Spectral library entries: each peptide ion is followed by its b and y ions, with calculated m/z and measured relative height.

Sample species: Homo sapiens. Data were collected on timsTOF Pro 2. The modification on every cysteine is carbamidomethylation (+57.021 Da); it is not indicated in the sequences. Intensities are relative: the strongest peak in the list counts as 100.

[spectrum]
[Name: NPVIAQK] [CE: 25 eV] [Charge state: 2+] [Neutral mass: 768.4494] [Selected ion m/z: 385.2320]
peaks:
275.171 59 [y2]; 311.171 19 [b3]; 346.208 78 [y3]; 424.255 19 [b4]; 459.293 100 [y4];
495.293 18 [b5]; 558.361 56 [y5]; 655.414 48 [y6]

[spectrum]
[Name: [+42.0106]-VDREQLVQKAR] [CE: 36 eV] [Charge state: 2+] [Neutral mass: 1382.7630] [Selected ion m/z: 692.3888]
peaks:
502.310 66 [y4]; 542.257 84 [b4]; 670.315 60 [b5]; 714.462 100 [y6]; 783.400 58 [b6];
882.468 15 [b7]; 971.563 84 [y8]; 1010.527 33 [b8]; 1138.621 61 [b9]; 1209.659 40 [b10]

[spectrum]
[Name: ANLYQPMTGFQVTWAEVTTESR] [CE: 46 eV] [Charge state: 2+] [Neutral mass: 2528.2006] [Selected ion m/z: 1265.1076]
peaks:
299.171 47 [b3]; 590.293 58 [b5]; 593.289 100 [y5]; 692.357 49 [y6]; 821.400 41 [y7];
892.437 23 [y8]; 1123.524 50 [b10]; 1350.651 25 [b12]; 1610.781 42 [y14]